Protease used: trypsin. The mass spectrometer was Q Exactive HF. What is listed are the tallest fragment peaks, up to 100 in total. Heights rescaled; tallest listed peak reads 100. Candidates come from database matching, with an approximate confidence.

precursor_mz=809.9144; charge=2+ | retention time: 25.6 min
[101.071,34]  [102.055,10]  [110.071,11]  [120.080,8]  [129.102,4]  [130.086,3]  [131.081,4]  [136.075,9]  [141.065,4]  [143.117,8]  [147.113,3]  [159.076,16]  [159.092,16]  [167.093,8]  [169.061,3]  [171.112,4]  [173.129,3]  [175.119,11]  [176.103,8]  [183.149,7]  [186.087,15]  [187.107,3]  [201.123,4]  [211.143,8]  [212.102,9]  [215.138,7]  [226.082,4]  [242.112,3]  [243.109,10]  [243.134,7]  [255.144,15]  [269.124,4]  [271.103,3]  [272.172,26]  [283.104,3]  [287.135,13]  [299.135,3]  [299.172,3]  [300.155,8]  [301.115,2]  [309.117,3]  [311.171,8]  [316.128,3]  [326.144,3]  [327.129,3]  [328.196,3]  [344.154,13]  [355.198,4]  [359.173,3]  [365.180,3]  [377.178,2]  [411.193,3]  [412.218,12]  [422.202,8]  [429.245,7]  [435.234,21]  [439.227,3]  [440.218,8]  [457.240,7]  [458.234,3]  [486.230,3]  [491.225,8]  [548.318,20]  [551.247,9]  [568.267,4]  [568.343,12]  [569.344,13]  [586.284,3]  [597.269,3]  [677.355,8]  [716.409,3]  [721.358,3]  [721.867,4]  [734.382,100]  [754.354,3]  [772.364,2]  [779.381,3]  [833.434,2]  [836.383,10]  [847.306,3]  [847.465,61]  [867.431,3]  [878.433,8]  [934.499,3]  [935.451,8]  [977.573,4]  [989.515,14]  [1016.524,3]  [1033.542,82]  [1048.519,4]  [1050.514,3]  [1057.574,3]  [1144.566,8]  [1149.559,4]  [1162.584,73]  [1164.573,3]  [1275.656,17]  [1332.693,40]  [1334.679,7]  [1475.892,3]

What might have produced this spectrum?
TGQGLEWIGEIYPR
Reliability: secure

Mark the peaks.
101.071: imm. Q
102.055: imm. E
131.081: a2
136.075: imm. Y
141.065: b2-18
143.117: internal GL-28
159.076: b2
159.092: imm. W
171.112: internal GL
175.119: y1
186.087: internal GQ
215.138: internal LE-28
243.109: internal GQG
243.134: internal LE
255.144: y2-17
269.124: b3-18
272.172: y2
287.135: b3
299.172: internal QGL
300.155: internal GLE
316.128: internal EW
326.144: b4-18
327.129: b4-17
344.154: b4
429.245: a5
435.234: y3
439.227: b5-18
457.240: b5
486.230: internal GLEW
548.318: y4
568.267: b6-18
586.284: b6
677.355: y5
721.867: y12-18^2+
734.382: y6
754.354: b7-18
772.364: b7
847.465: y7
867.431: b8-18
1016.524: y8-17
1033.542: y8
1144.566: y9-18
1162.584: y9
1332.693: y11

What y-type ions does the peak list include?
y1, y2, y3, y4, y5, y6, y7, y8, y9 and y11.

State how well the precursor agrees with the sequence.
Computed m/z 809.9148, giving -0.5 ppm error.

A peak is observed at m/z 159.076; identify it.
Ion: b2. m/z: 159.076. Corresponds to the first 2 residues (TG), charge 1+.